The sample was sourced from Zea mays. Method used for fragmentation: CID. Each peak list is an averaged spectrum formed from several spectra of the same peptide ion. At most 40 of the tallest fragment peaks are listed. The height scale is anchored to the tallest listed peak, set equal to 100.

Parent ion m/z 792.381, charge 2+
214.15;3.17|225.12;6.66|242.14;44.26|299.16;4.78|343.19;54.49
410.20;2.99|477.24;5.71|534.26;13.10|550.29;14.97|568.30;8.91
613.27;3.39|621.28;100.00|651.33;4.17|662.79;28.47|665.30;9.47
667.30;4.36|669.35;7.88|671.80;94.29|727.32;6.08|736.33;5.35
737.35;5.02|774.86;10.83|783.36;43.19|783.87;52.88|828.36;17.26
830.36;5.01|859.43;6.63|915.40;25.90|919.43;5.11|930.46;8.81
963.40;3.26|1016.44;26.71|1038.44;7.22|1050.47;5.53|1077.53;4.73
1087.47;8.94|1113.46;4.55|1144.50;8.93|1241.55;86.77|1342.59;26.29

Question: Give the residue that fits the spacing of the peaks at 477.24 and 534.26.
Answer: The difference is 57.02, which corresponds to glycine (G), residue mass 57.02.

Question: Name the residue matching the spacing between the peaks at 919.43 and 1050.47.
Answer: Gap of 131.04 observed, consistent with residue mass 131.04 for methionine (M).

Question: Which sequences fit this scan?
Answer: LQTPGATSYMGC[+57.0215]IGK (prob. 99%)

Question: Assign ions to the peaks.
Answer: 214.15 (a2), 225.12 (b2-NH3), 242.14 (b2), 343.19 (b3), 477.24 (y4), 534.26 (y5), 550.29 (b6-H2O), 568.30 (b6), 621.28 (y12^2), 651.33 (b7-H2O), 662.79 (y13-H2O^2), 665.30 (y6), 669.35 (b7), 671.80 (y13^2), 727.32 (y14-NH3^2), 783.36 (precursor-H2O^2), 783.87 (precursor-NH3^2), 828.36 (y7), 915.40 (y8), 919.43 (b9), 1016.44 (y9), 1050.47 (b10), 1087.47 (y10), 1144.50 (y11), 1241.55 (y12), 1342.59 (y13)

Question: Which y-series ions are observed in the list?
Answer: y4, y5, y6, y7, y8, y9, y10, y11, y12 and y13.

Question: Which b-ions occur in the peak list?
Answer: b2, b3, b6, b7, b9 and b10.